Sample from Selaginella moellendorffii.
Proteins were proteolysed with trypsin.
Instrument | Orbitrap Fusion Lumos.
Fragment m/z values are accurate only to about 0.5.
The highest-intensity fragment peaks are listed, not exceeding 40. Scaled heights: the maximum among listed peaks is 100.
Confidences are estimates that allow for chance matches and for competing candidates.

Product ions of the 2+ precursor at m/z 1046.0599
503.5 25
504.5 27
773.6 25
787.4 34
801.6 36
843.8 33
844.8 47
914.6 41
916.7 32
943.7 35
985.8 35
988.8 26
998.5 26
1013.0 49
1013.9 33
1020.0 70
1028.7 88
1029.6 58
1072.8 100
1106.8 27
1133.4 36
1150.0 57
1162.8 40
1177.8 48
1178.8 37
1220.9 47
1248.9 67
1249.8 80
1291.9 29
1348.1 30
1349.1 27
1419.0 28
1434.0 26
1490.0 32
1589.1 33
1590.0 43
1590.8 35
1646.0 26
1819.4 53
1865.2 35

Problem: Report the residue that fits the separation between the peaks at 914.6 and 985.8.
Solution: Observed 71.2, residue mass 71.0, matched to alanine (A).

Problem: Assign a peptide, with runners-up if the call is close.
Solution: DIETTALGAAYAAGLAVGLWK (99%)

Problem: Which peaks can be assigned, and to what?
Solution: 503.5 -> y4 | 843.8 -> y8 | 914.6 -> y9 | 985.8 -> y10 | 1348.1 -> y14 | 988.8 -> y20++ | 801.6 -> b8 | 943.7 -> b10 | 1106.8 -> b11 | 1177.8 -> b12 | 1248.9 -> b13 | 1419.0 -> b15 | 1490.0 -> b16 | 1589.1 -> b17 | 1646.0 -> b18 | 773.6 -> a8 | 1178.8 -> b12 M+1 | 1349.1 -> y14 M+1

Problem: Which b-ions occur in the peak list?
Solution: b8, b10, b11, b12, b13, b15, b16, b17 and b18.

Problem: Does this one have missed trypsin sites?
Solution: No missed cleavages.